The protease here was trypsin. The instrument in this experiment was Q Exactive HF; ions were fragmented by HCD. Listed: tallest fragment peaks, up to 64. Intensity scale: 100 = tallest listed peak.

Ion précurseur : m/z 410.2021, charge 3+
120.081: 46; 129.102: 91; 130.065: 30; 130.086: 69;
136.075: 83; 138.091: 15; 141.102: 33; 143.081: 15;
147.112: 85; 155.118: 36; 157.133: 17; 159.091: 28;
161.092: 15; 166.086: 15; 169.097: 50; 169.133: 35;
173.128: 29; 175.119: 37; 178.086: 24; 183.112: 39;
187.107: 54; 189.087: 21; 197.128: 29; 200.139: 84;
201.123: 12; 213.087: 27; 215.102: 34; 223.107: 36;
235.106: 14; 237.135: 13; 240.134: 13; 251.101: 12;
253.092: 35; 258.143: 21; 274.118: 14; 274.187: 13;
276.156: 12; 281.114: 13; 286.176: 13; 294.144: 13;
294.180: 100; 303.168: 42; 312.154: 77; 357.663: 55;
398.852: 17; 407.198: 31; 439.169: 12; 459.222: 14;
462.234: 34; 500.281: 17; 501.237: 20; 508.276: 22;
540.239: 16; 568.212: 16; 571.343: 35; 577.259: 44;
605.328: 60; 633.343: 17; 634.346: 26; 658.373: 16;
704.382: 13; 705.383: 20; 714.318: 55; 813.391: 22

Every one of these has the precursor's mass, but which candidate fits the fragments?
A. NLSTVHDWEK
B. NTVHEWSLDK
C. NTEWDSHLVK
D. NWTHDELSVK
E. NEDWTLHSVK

A. Counting the matched b and y ions gives 9 for A, 1 for B, 1 for C, 1 for D and 1 for E.

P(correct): 99%
Marked peaks: [(129.102, "y1-H2O"), (147.112, "y1"), (200.139, "a2"), (130.086, "y1-NH3"), (357.663, "y5++"), (714.318, "y5"), (577.259, "y4"), (223.107, "y3-NH3++"), (462.234, "y3"), (407.198, "y6++"), (159.091, "W immonium"), (813.391, "y6"), (258.143, "y2-H2O"), (501.237, "y8++"), (568.212, "internal-HDWE"), (276.156, "y2"), (439.169, "internal-HDW")]